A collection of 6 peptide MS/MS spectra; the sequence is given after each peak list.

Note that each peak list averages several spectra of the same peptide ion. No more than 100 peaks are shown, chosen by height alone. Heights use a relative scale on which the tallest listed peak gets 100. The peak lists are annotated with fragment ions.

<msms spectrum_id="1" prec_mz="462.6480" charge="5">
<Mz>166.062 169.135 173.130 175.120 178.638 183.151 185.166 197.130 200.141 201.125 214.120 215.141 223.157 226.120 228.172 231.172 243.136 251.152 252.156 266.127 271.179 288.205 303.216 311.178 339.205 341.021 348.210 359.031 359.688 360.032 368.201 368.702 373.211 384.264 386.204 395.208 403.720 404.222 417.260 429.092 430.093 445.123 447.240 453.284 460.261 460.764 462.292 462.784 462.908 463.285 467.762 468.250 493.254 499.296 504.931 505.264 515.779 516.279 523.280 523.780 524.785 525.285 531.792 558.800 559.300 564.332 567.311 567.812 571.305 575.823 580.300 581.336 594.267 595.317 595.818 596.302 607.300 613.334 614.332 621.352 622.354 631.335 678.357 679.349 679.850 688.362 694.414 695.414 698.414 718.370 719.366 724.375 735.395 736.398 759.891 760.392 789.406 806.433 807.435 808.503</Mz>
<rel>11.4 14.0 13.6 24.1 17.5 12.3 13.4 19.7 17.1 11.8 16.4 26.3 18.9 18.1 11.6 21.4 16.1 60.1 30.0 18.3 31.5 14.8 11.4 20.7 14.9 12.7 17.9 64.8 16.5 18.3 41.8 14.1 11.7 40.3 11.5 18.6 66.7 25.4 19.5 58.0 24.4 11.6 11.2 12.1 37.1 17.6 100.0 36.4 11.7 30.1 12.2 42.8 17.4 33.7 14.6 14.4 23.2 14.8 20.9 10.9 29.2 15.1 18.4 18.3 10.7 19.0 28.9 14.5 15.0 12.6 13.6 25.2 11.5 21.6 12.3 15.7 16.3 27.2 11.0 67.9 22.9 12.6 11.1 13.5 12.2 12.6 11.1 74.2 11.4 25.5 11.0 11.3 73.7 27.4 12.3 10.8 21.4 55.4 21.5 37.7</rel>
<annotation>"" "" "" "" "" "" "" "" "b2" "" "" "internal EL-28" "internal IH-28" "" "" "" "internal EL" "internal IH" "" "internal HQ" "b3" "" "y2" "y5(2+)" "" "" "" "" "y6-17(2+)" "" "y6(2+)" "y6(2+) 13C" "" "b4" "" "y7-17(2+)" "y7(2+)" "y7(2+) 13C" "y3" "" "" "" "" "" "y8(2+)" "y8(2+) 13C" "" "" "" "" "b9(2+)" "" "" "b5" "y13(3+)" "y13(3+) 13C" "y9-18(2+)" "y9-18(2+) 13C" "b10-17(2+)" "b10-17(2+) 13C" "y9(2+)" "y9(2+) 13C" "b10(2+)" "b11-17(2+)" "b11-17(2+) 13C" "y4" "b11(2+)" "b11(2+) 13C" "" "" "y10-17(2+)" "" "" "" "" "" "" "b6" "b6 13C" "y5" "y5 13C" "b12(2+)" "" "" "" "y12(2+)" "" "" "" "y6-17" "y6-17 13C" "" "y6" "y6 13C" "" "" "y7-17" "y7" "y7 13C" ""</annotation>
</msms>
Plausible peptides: {"KAAIDNAIHQAQELANGFNRK": "very strong, 99%"}
Mods: none; Bond coverage: 17 of 20

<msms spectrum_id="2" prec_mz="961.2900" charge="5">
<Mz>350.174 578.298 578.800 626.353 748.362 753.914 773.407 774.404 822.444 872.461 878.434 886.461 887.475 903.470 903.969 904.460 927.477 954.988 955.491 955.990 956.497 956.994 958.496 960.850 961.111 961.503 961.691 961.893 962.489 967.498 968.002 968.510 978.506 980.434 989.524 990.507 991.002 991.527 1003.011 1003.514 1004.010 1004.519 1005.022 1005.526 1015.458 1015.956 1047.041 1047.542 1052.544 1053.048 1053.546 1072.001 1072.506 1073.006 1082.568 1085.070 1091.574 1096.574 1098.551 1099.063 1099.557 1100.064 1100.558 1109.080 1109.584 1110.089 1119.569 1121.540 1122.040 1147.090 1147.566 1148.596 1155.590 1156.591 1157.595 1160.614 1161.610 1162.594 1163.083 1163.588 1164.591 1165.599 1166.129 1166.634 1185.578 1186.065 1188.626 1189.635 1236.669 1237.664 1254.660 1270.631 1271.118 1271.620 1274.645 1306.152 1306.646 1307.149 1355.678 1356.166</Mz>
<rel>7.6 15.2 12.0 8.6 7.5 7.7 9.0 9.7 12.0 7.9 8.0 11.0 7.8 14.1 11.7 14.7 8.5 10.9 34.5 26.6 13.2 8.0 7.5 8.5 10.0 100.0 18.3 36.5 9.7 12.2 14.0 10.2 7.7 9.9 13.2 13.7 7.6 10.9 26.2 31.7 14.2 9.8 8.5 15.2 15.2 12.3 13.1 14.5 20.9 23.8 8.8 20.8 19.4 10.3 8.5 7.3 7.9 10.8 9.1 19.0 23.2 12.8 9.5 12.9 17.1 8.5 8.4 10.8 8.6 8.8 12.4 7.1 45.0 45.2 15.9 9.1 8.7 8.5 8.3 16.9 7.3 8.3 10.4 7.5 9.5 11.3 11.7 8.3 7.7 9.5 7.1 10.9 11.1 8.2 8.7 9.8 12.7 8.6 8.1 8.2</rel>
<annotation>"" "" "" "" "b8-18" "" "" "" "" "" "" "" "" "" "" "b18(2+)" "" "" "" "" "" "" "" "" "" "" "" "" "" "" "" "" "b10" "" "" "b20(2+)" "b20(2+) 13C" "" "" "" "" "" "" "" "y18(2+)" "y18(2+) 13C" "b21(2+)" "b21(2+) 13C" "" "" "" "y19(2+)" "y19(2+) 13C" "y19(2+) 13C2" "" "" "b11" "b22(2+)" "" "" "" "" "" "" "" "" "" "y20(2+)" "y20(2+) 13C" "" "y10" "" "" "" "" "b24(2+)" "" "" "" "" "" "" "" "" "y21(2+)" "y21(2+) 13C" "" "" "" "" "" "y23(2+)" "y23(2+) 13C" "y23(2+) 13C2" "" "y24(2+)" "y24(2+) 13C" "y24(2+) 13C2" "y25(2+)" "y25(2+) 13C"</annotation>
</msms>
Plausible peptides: {"IGAENSGHVILLDKTTTGDGIVAGLQVLAAMARNHMSLHDLC[+57.0215]SGMK": "strong, 90%"}
Mods: carbamidomethylation on C42; Bond coverage: 13 of 45

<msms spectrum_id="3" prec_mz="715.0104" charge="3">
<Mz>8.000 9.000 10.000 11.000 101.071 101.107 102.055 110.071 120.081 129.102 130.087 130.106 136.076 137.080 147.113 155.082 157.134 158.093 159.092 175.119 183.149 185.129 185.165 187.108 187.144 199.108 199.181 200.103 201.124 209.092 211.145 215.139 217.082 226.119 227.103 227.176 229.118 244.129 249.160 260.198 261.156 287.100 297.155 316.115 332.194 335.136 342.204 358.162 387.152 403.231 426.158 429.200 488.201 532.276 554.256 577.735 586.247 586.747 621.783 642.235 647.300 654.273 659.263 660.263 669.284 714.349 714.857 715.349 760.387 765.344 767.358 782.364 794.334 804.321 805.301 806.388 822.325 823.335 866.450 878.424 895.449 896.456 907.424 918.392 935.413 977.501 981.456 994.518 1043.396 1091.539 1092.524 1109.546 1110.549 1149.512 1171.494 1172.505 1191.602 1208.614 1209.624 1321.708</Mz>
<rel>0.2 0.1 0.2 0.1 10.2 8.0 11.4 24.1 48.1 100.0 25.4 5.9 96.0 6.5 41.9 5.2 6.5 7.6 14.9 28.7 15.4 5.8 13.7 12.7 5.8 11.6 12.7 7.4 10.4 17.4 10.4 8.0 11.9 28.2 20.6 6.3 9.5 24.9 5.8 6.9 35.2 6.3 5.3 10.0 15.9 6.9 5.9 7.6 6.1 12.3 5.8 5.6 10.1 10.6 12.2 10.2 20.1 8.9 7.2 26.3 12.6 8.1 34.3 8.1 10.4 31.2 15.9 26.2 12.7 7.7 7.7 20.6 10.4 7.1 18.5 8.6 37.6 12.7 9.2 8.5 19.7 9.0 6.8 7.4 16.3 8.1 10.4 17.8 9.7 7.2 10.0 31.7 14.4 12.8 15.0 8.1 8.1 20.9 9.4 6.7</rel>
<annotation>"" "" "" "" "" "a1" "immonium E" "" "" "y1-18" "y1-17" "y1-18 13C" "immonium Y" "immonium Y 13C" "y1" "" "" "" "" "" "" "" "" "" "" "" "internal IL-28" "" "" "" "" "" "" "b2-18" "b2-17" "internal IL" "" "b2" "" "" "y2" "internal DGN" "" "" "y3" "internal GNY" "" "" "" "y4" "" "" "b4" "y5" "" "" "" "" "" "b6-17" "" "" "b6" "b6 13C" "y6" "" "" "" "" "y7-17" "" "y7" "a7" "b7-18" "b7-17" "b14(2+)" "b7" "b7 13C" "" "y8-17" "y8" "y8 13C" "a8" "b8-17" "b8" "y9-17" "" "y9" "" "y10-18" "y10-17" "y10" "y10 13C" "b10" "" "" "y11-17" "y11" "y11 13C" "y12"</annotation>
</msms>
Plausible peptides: {"KDEDGNYLVDVILDEAANK, carrying a sodium ion in place of a proton (+21.982 Da) at an undetermined site": "very strong, 99%"}

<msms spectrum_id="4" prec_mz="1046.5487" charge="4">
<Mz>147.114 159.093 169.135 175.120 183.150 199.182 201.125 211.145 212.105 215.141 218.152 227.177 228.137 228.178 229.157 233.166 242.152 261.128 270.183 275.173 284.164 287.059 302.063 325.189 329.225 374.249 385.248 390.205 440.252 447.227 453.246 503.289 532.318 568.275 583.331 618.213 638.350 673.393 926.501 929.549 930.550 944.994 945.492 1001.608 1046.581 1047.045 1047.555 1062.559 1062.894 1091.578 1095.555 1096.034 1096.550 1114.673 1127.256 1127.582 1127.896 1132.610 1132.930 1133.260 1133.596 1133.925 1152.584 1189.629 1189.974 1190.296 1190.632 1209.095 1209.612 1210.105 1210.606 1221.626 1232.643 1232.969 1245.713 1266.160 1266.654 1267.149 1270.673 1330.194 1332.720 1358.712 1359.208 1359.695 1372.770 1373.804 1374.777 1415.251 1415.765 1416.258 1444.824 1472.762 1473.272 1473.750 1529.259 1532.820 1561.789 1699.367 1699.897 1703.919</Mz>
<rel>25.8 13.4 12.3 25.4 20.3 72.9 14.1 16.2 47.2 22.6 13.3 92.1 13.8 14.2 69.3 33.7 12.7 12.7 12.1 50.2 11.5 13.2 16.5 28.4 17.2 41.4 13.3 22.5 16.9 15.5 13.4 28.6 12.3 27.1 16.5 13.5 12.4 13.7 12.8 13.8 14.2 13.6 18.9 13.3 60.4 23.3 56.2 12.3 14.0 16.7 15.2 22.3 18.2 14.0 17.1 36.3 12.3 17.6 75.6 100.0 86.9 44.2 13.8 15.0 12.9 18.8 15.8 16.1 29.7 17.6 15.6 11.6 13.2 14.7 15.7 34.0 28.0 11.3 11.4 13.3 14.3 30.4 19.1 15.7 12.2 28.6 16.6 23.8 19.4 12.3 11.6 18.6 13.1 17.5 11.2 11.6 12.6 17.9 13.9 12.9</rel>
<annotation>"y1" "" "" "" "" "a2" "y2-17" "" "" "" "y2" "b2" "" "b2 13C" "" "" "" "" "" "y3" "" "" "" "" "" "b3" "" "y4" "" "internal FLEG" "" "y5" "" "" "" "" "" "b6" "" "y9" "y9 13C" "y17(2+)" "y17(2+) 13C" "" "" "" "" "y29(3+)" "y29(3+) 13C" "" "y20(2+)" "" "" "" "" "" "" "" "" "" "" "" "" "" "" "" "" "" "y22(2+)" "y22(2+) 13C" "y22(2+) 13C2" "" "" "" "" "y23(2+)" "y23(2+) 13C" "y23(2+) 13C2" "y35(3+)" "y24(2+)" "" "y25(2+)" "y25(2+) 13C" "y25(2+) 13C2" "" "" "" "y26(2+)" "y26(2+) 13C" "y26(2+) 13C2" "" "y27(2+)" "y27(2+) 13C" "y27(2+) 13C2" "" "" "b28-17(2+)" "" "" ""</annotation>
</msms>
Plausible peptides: {"ILFLEGLPN[+0.9840]LQDLGKLN[+0.9840]IGEDVEEMLRSDLALELDGAK": "very strong, 99%"}
Mods: deamidation on N9 and deamidation on N17; Bond coverage: 18 of 37

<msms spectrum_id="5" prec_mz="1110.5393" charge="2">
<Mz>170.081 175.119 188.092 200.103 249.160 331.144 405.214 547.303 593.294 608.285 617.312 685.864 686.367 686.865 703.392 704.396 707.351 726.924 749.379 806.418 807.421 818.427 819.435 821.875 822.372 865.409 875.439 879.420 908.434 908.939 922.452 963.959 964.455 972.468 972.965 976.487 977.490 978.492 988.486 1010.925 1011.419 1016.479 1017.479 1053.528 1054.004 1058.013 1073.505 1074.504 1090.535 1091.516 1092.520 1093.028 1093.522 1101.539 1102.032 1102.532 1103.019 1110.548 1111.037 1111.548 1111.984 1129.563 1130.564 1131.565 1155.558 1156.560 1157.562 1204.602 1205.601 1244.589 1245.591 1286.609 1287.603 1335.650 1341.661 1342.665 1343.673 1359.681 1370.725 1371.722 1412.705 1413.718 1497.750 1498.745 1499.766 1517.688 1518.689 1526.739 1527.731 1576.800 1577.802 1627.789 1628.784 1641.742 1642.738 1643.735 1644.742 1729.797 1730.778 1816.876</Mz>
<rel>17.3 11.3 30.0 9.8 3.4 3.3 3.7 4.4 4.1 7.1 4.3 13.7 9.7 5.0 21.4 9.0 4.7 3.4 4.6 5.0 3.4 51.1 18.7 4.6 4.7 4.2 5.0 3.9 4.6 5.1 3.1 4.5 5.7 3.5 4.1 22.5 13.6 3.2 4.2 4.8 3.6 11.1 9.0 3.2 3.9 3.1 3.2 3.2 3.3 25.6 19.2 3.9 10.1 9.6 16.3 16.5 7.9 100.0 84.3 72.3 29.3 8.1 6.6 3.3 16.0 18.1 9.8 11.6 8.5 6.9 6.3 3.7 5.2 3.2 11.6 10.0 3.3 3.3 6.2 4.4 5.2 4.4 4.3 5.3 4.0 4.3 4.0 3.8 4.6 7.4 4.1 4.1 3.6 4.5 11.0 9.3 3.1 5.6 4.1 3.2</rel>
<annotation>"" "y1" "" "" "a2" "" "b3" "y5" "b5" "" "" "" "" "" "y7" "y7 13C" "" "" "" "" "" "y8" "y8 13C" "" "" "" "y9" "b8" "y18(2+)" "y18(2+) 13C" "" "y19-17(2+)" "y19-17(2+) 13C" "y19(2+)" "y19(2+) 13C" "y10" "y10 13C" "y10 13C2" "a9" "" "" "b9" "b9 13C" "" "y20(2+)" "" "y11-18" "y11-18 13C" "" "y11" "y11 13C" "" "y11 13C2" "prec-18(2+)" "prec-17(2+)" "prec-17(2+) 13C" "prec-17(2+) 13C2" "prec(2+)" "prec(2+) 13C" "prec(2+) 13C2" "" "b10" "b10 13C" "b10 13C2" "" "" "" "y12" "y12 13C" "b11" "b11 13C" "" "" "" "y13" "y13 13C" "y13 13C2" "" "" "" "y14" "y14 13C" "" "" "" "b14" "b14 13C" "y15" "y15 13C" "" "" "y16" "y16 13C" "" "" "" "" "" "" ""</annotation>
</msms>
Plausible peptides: {"IYQSTTNAHIN[+0.9840]TGDGVGMAIR": "very strong, 99%"}
Mods: deamidation on N11; Bond coverage: 15 of 20

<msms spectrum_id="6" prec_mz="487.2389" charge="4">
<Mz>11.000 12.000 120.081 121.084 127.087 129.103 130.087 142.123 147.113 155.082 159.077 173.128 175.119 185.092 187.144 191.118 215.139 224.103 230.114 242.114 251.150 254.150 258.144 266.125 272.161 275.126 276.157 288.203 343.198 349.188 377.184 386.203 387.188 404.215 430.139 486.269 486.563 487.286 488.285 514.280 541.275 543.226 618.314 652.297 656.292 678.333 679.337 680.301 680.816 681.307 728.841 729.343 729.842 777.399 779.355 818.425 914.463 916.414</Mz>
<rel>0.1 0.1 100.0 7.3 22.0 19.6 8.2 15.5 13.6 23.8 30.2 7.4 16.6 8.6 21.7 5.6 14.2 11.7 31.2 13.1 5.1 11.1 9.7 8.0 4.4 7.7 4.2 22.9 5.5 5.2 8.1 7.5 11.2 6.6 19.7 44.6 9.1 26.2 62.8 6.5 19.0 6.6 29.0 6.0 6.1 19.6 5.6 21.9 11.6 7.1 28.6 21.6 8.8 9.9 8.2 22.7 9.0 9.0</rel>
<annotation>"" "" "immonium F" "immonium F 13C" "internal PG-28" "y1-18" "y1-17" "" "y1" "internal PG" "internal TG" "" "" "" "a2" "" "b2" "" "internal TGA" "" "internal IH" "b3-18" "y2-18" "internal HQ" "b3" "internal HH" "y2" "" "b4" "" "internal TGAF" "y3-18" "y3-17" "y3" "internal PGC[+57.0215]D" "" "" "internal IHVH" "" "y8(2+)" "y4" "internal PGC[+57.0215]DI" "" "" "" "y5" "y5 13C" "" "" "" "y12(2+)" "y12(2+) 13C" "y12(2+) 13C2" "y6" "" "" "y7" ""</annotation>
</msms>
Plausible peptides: {"ITGAFPGC[+57.0215]DIHVHHQEK": "very strong, 99%"}
Mods: carbamidomethylation on C8; Bond coverage: 12 of 16

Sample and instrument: The origin of the sample is Escherichia coli. Fragmentation used: HCD.